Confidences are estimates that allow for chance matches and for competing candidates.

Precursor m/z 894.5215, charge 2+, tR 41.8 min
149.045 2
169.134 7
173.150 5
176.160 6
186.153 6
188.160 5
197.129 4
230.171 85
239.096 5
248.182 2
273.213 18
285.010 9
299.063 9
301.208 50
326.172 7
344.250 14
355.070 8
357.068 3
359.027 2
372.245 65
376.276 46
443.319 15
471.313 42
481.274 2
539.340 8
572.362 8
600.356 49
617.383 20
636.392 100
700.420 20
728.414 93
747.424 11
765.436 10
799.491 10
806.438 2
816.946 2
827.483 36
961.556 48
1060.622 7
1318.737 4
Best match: [TMT6plex]-AAVEQVPVEPYK[TMT6plex]
How sure: confident
Elemental formula: C77[13C]8H136N16[15N]2O23
Explained intensity: 89%
Backbone bonds with an ion: 10 of 11
From protein: 2-oxoisovalerate dehydrogenase subunit beta, mitochondrial (Bckdhb, Q6P3A8)
Location: 244-255
Stretches of unproven order: P7-V8
Explained peaks: 376.276: y1 +K[TMT6plex], 539.340: y2 +Y, 636.392: y3 +P, 765.436: y4 +E, 961.556: y6 +PV, 1060.622: y7 +V, 301.208: b1 +[TMT6plex]-A, 372.245: b2 +A, 471.313: b3 +V, 600.356: b4 +E, 728.414: b5 +Q, 827.483: b6 +V, 747.424: y4-H2O, 273.213: a1, 344.250: a2, 443.319: a3, 572.362: a4, 700.420: a5, 799.491: a6, 169.134: int. VP-CO, 197.129: int. VP, 326.172: int. PVE, 230.171: tag ion

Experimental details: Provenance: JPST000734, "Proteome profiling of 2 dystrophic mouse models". Sample: Mus musculus. Recorded for this sample: strain: C57BL/6 background; material: tibialis anterior muscle; health: mixed: healthy and Duchenne muscular dystrophy models; time: 80 weeks of age; multiplexed genotypes: wild type, mdx, mdx52 (3 mice each); fraction: IEF fraction 53. Protease: trypsin. Tandem mass spectra were obtained on Q Exactive by means of HCD fragmentation.